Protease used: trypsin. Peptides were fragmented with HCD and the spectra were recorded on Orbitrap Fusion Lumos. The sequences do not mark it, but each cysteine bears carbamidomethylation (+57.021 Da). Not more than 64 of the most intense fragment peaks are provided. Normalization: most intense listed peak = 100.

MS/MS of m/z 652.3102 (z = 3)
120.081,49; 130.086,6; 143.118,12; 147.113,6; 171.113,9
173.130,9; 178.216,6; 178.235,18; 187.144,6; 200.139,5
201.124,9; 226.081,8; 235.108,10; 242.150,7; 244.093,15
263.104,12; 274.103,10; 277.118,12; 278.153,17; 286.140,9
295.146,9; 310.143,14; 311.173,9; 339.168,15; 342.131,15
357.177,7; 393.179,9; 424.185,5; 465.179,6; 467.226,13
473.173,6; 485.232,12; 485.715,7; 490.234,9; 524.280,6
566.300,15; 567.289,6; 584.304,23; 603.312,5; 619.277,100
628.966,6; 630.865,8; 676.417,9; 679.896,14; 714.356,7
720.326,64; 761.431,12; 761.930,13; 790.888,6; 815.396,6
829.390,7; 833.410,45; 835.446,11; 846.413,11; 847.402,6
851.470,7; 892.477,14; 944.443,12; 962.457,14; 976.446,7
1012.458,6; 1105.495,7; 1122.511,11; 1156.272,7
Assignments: 120.08 [imm(F)], 130.09 [y_1-NH3], 147.11 [y_1], 226.08 [b_2-H2O], 235.11 [internal FD-CO], 242.15 [internal IQ], 244.09 [b_2], 263.10 [internal FD], 277.12 [internal FE], 278.15 [y_2], 310.14 [y_5 2+], 339.17 [b_3-H2O], 342.13 [internal PED], 357.18 [b_3], 393.18 [y_3], 467.23 [b_4-H2O], 473.17 [internal PEDM], 485.23 [b_4], 490.23 [internal QVFD], 566.30 [b_5-H2O], 584.30 [b_5], 619.28 [y_5], 714.36 [b_6-NH3], 720.33 [y_6], 815.40 [y_7-H2O], 833.41 [y_7], 847.40 [y_14-H2O 2+], 944.44 [y_8-H2O], 962.46 [y_8], 976.45 [b_8-NH3], 1105.50 [b_9-NH3], 1122.51 [b_9]
ID: ENIQVFDFELTPEDMK
Confidence: high
Modifications: none
Theoretical neutral mass: 1953.9030 Da
Intensity explained: 67%
Observed mass: 1953.909 Da